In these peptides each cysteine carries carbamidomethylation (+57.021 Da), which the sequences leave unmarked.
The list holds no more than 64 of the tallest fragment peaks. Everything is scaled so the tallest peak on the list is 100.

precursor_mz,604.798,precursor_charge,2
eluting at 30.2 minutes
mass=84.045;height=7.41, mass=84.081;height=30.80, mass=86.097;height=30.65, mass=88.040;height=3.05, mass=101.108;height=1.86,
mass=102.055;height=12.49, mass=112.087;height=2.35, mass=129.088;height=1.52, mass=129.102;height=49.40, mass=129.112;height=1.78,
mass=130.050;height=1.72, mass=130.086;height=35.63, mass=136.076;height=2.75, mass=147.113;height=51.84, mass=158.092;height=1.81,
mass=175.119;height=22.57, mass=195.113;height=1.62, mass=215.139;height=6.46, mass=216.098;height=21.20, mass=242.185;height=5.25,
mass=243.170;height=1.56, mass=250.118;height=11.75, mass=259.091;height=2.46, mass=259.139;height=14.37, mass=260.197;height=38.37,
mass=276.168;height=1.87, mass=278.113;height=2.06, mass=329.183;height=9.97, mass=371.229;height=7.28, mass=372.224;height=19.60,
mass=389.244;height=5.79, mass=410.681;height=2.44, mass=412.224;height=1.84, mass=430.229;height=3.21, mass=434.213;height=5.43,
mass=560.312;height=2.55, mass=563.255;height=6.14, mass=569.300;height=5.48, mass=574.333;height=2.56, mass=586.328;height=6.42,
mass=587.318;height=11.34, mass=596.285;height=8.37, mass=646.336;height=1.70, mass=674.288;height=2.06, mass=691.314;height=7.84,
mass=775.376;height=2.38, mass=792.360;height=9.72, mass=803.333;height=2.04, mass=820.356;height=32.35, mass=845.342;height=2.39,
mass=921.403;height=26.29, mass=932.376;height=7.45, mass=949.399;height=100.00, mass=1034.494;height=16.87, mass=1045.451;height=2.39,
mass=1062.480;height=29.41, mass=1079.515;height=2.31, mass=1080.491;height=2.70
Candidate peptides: {"NYREQEELK": "99%"}
Modifications: none | Elemental formula: C51H81N15O19 | Calculated monoisotopic mass: 1207.5833 Da | Intensity explained: 79% | Bond coverage: 7 of 8 | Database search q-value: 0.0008 | Measured neutral mass: 1207.581 Da | Specificity: one end was not made by the enzyme | Stretches of unproven order: N1-Y2
Fragment annotation: {"y1": 147.113, "y2": 260.197, "y5": 646.336, "y6": 775.376, "b2": 278.113, "b3": 434.213, "b4": 563.255, "b5": 691.314, "b6": 820.356, "b6(2+)": 410.681, "b7": 949.399, "b8": 1062.480, "y1-H2O": 129.102, "y1-NH3": 130.086, "y2-H2O": 242.185, "y2-NH3": 243.170, "y3-H2O": 371.229, "b5-NH3": 674.288, "b6-NH3": 803.333, "b7-NH3": 932.376, "b8-NH3": 1045.451, "a2": 250.118, "a6": 792.360, "a7": 921.403, "a8": 1034.494, "precursor-NH3(2+)": 596.285, "EE internal": 259.091, "immonium E-H2O": 84.045, "immonium K-NH3": 84.081, "immonium L/I": 86.097, "immonium K": 101.108, "immonium E": 102.055, "immonium R-NH3": 112.087, "immonium R": 129.112, "immonium Y": 136.076}

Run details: Enzyme: trypsin. The peptides were measured on Q Exactive Plus.